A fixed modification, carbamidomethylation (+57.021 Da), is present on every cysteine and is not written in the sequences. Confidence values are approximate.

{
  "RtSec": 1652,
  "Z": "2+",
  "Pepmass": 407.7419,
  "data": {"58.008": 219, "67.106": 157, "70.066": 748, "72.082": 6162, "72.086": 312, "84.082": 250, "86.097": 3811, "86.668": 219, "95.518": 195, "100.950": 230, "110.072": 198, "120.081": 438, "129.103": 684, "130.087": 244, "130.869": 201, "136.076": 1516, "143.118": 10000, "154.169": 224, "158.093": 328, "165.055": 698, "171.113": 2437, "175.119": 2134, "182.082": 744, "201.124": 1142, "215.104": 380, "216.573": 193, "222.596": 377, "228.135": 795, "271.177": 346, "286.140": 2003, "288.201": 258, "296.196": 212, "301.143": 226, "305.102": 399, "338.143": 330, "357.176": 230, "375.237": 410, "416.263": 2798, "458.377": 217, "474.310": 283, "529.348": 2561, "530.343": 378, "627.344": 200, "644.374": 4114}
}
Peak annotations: {"y1 +R": 175.12, "y2 +L": 288.20, "y4 +GA": 416.26, "y5 +L": 529.35, "y6 +D": 644.37, "b2 +AV": 171.11, "b3 +D": 286.14, "y1-NH3": 158.09, "y2-NH3": 271.18, "y6-NH3": 627.34, "a2": 143.12, "internal-VD": 215.10, "internal-DLGA": 357.18, "V immonium": 72.08, "L/I immonium": 86.10}
Peptide: AVDLGALR (prob. 95%)
Modified residues: none
Molecular formula: C35H63N11O11
Calculated mass: 813.4709 Da
Error: -2.0 ppm
Share of listed intensity explained: 76%
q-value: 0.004
Species: Sordaria macrospora
Residues the ladder does not order: A1-V2, G5-A6

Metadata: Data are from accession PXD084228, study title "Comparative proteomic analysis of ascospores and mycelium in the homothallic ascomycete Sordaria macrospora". Source organism: Sordaria macrospora. Sample details: genotype: wild type; medium: SWG medium. Digestion enzyme: trypsin. Instrument and fragmentation method: Q Exactive HF, HCD.